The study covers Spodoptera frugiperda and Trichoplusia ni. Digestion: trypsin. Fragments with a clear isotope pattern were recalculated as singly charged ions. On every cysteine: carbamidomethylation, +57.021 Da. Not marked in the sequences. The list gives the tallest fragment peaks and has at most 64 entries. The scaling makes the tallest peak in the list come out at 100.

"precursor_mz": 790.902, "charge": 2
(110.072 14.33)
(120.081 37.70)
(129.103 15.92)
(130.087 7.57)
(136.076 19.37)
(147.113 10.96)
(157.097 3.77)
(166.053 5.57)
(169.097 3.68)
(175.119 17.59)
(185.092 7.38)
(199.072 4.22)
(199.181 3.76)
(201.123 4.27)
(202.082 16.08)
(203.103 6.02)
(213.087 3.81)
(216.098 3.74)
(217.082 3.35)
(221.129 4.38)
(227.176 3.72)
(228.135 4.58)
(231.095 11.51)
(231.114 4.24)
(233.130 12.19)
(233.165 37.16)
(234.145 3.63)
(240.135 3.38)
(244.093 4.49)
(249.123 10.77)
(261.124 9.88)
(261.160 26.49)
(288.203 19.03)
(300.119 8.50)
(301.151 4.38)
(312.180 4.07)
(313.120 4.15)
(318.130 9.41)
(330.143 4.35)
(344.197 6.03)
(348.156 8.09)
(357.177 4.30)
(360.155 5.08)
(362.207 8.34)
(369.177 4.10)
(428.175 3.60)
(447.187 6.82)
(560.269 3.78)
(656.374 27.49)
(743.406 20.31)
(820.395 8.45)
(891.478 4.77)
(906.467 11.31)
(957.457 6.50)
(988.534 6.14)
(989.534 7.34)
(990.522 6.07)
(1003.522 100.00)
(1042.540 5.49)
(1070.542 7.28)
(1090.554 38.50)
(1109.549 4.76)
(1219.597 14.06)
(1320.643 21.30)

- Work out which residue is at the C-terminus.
  Arginine [R].

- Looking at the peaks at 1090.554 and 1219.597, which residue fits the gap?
  The gap amounts to 129.043; the matching residue is glutamate (E) at residue mass 129.043.

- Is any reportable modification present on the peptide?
  Nope.

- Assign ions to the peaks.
  175.119 = y1; 288.203 = y2; 656.374 = y6; 743.406 = y7; 906.467 = y8; 1003.522 = y9; 1090.554 = y10; 1219.597 = y11; 1320.643 = y12; 261.160 = b2; 362.207 = b3; 344.197 = b3-H2O; 560.269 = b5-H2O; 820.395 = b7-H2O; 233.165 = a2; 157.097 = internal-SP-CO; 169.097 = internal-PA; 185.092 = internal-SP; 199.072 = internal-ES-H2O; 217.082 = internal-ES; 221.129 = internal-FT-CO; 231.114 = internal-FT-H2O; 233.130 = internal-PY-CO; 240.135 = internal-PAA; 249.123 = internal-FT; 261.124 = internal-PY; 300.119 = internal-TES-H2O; 318.130 = internal-TES; 330.143 = internal-SPY-H2O; 348.156 = internal-SPY; 369.177 = internal-PAAE; 120.081 = immonium F; 136.076 = immonium Y

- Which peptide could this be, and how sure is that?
  IFTESPYSPAAEIR
Match confidence: 99%

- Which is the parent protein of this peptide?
  SFRICE_002765 (SFRICE_002765, A0A2H1VJZ9, Spodoptera frugiperda), residues 1361 to 1374 (other genes whose proteins hold it: 1).

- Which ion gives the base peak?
  m/z 1003.522 corresponds to y9, i.e. the last 9 residues (PYSPAAEIR), charge 1+.

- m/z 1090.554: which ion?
  The peak at m/z 1090.554 comes from y10, that is, the last 10 residues (SPYSPAAEIR), charge 1+.